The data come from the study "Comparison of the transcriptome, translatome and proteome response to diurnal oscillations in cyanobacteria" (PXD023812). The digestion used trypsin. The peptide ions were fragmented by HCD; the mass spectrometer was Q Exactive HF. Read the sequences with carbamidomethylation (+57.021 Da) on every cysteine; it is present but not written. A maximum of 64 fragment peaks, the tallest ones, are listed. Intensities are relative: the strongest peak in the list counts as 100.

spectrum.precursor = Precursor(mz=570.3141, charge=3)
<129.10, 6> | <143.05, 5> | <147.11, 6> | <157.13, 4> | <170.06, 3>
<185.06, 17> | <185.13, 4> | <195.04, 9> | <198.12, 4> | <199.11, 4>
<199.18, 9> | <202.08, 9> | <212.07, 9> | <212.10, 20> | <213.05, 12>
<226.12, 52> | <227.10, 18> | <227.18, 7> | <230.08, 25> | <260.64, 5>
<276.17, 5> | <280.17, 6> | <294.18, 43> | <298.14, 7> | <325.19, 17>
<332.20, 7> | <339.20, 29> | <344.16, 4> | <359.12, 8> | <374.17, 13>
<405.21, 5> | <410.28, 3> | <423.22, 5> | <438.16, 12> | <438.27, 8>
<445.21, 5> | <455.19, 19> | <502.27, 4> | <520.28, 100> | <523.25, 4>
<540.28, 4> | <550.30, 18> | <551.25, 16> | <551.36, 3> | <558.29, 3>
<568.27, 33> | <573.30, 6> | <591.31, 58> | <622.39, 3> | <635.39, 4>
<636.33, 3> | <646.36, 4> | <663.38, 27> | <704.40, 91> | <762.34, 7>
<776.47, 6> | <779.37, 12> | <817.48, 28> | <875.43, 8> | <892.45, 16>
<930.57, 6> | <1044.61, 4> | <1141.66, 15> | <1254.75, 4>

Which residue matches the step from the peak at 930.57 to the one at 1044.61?
It works out to 114.04, which fits asparagine (N) (residue mass 114.04).

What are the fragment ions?
147.11 y_1 +K
294.18 y_2 +F
423.22 y_3 +E
520.28 y_4 +P
260.64 y_4^2
591.31 y_5 +A
704.40 y_6 +L
817.48 y_7 +L
930.57 y_8 +L
1044.61 y_9 +N
1141.66 y_10 +P
1254.75 y_11 +L
230.08 b_2 +DN
455.19 b_4 +PQ
568.27 b_5 +L
779.37 b_7 +PN
892.45 b_8 +L
129.10 y_1-H2O
276.17 y_2-H2O
405.21 y_3-H2O
502.27 y_4-H2O
573.30 y_5-H2O
212.07 b_2-H2O
213.05 b_2-NH3
438.16 b_4-NH3
551.25 b_5-NH3
762.34 b_7-NH3
875.43 b_8-NH3
202.08 a_2
540.28 a_5
157.13 int LA-CO
185.13 int LA
198.12 int PQ-CO
199.11 int PE-CO
199.18 int LL-CO
212.10 int NP
226.12 int PQ
227.10 int PE
227.18 int LL
298.14 int APE
325.19 int LPN
339.20 int PQL
374.17 int PEF
438.27 int LPNL
445.21 int APEF
550.30 int PQLPN
551.36 int PNLLL
622.39 int PNLLLA
663.38 int PQLPNL

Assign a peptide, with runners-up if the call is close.
DNPQLPNLLLAPEFK
Posterior probability: 99%

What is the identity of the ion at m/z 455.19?
The ion observed at m/z 455.19 is b_4. It represents the first 4 residues (DNPQ), charge 1+.